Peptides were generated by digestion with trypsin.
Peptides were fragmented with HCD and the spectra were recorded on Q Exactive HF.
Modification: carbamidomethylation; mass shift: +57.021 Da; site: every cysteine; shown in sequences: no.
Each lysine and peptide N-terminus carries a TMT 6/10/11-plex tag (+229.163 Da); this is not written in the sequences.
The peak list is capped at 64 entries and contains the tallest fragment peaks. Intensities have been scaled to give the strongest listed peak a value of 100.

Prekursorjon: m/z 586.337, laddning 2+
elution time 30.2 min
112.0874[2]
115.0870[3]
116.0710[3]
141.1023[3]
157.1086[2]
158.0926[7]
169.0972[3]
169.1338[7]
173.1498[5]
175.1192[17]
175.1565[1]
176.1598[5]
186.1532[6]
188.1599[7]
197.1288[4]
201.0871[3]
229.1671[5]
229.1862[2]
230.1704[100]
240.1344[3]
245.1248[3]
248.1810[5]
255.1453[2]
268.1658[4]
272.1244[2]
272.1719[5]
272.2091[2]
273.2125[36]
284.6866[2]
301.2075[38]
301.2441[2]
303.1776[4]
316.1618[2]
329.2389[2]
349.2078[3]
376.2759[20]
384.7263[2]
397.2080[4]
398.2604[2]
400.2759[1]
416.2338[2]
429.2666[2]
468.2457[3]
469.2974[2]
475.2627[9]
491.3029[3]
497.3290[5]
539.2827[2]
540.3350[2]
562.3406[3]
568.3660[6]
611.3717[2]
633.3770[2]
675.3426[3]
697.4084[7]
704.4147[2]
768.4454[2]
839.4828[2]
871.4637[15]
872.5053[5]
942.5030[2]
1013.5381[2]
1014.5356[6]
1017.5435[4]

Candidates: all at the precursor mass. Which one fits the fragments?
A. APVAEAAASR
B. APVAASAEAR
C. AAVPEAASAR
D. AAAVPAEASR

Answer: A (APVAEAAASR). Matched b and y ions per candidate: 11 for A, 7 for B, 8 for C and 4 for D.

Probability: 99%
Peak labels: 112.0874 is immonium R-17, 157.1086 is y(1)-18, 158.0926 is y(1)-17, 175.1192 is y(1), 230.1704 is intact tag, 245.1248 is y(2)-17, 268.1658 is int PVA, 272.1244 is int AEA, 273.2125 is a(1), 301.2075 is b(1), 316.1618 is y(3)-17, 397.2080 is int PVAE, 398.2604 is b(2), 468.2457 is int PVAEA, 475.2627 is y(5), 497.3290 is b(3), 539.2827 is int PVAEAA, 568.3660 is b(4), 675.3426 is y(7), 697.4084 is b(5), 768.4454 is b(6), 839.4828 is b(7), 871.4637 is y(9)